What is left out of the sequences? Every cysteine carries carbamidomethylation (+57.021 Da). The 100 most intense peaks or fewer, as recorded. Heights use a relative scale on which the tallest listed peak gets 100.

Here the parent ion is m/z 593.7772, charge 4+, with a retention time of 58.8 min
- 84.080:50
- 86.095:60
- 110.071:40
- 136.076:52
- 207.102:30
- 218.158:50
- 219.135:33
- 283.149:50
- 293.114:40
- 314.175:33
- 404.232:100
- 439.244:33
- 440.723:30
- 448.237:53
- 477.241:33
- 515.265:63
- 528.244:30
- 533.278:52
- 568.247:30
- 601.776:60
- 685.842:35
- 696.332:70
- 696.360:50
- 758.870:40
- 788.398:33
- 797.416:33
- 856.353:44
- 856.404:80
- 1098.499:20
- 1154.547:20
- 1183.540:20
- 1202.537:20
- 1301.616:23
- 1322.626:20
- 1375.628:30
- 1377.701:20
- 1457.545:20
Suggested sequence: FYGHINWHFVSQCYEWAK 0.90
Modified residues: only the fixed ones; Calculated mass: 2371.0633 Da; Precursor mass error: +6.9 ppm; Share of listed intensity explained: 53%; Backbone bonds with an ion: 7 of 17; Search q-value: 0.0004; From protein: Superoxide dismutase [Fe] (sodB, P43312); Residues: 177-194; Taxon: Helicobacter pylori; Order not shown by the fragments: F1-H8, S11-Q12, W16-K18
Ion assignments:
  84.080 K-NH3 immonium
  86.095 L/I immonium
  110.071 H immonium
  136.076 Y immonium
  283.149 a2+
  293.114 int(YE)
  404.232 y3+
  515.265 y4-H2O+
  528.244 b8++
  533.278 y4+
  601.776 b9++
  696.332 y5+
  758.870 b12++
  856.353 y6+
  1202.537 b9+
  1301.616 b10+

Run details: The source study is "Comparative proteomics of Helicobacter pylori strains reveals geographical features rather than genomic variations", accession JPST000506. Sample details: organism: Helicobacter pylori. Digestion of the proteins employed trypsin.